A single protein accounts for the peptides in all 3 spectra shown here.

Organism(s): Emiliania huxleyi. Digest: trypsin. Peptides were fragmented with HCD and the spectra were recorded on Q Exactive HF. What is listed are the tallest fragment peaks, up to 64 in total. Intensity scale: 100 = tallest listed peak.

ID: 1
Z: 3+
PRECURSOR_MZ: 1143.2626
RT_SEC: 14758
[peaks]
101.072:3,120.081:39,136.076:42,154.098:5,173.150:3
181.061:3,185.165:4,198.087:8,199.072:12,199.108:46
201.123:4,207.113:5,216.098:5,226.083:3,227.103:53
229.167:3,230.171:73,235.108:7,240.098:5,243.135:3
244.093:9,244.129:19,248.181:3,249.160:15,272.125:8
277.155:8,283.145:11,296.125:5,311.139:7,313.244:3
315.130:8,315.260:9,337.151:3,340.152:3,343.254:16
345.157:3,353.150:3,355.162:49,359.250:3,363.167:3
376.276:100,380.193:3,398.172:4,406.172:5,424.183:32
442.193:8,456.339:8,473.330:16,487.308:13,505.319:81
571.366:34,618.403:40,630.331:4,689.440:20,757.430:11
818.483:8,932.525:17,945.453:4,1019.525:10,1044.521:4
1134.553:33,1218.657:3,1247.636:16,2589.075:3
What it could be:
  [TMT6plex]-LLDGEFDDLPEQSFYLVGDINEAIEK[TMT6plex], secure, 99%
Fragment assignments: 101.072 imm. Q | 120.081 imm. F | 136.076 imm. Y | 198.087 int QS-H2O | 199.108 int PE-CO | 207.113 int SF-CO | 216.098 int QS | 226.083 int NE-H2O | 227.103 int PE | 230.171 tag ion | 235.108 int SF | 243.135 int IE | 244.093 int NE | 249.160 int YL-CO | 272.125 int VGD | 277.155 int YL | 283.145 int FY-CO | 311.139 int FY | 315.130 int NEA | 315.260 a1 | 337.151 int PEQ-H2O | 343.254 b1 | 345.157 int QSF-H2O | 355.162 int PEQ | 359.250 y1-NH3 | 363.167 int QSF | 376.276 y1 | 398.172 int SFY | 442.193 int PEQS | 456.339 b2 | 487.308 y2-H2O | 505.319 y2 | 571.366 b3 | 618.403 y3 | 689.440 y4 | 757.430 b5 | 818.483 y5 | 932.525 y6 | 1019.525 b7 | 1134.553 b8 | 1247.636 b9

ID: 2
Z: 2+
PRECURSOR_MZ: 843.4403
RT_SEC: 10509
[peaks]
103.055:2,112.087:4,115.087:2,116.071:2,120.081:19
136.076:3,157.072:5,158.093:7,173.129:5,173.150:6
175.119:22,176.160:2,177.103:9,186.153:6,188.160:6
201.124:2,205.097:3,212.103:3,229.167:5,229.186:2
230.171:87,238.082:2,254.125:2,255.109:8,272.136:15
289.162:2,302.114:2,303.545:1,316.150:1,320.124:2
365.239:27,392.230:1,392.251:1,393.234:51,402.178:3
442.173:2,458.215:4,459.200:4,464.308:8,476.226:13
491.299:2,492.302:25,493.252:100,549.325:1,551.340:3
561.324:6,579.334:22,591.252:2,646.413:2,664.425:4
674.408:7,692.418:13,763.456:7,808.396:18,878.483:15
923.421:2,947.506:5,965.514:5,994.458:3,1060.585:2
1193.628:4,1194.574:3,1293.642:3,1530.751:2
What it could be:
  [TMT6plex]-YVSLADSIDGFNR, secure, 99%
Fragment assignments: 112.087 imm. R-NH3 | 120.081 imm. F | 136.076 imm. Y | 158.093 y1-NH3 | 173.129 int SL-CO | 175.119 y1 | 177.103 int GF-CO | 201.124 int SL | 205.097 int GF | 230.171 tag ion | 272.136 y2-NH3 | 289.162 y2 | 316.150 int DSI | 320.124 int DGF | 365.239 a1 | 393.234 b1 | 464.308 a2 | 476.226 y4-NH3 | 492.302 b2 | 493.252 y4 | 551.340 a3 | 561.324 b3-H2O | 579.334 b3 | 591.252 y5-NH3 | 664.425 a4 | 674.408 b4-H2O | 692.418 b4 | 763.456 b5 | 808.396 y7 | 878.483 b6 | 923.421 y8 | 947.506 b7-H2O | 965.514 b7 | 994.458 y9 | 1060.585 b8-H2O | 1193.628 b9 | 1194.574 y11 | 1293.642 y12

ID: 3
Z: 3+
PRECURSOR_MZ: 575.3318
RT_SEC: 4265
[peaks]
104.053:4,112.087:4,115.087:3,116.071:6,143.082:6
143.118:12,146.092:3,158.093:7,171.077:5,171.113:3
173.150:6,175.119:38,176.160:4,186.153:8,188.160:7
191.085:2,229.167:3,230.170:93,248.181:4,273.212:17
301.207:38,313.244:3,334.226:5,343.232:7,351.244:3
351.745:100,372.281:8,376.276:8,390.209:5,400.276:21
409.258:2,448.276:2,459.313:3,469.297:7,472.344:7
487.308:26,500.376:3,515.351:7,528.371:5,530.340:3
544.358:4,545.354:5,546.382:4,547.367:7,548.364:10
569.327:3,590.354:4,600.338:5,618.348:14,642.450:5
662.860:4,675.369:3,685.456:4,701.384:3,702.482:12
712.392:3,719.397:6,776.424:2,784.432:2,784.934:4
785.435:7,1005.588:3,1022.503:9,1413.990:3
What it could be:
  [TMT6plex]-AVSMTSTDGLK[TMT6plex]R, secure, 99%
Fragment assignments: 104.053 imm. M | 112.087 imm. R-NH3 | 143.118 int GL-CO | 158.093 y1-NH3 | 171.113 int GL | 175.119 y1 | 230.170 tag ion | 273.212 a1 | 301.207 b1 | 343.232 y4-NH3++ | 351.745 y4++ | 372.281 a2 | 400.276 b2 | 409.258 y5++ | 459.313 a3 | 469.297 b3-H2O | 487.308 b3 | 515.351 y2-NH3 | 528.371 int GLK[TMT6plex] | 569.327 prec-H2O+++ | 590.354 a4 | 600.338 b4-H2O | 618.348 b4 | 662.860 y10++ | 685.456 y4-NH3 | 701.384 b5-H2O | 702.482 y4 | 712.392 y11++ | 719.397 b5 | 1005.588 y7 | 1022.503 b8

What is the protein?
ATP synthase subunit beta, chloroplastic (atpB, Q4G3C8).

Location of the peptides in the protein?
AVSMTSTDGLKR (59-70), YVSLADSIDGFNR (431-443), LLDGEFDDLPEQSFYLVGDINEAIEK (444-469).

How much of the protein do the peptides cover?
11%, that is 51 of 476 residues.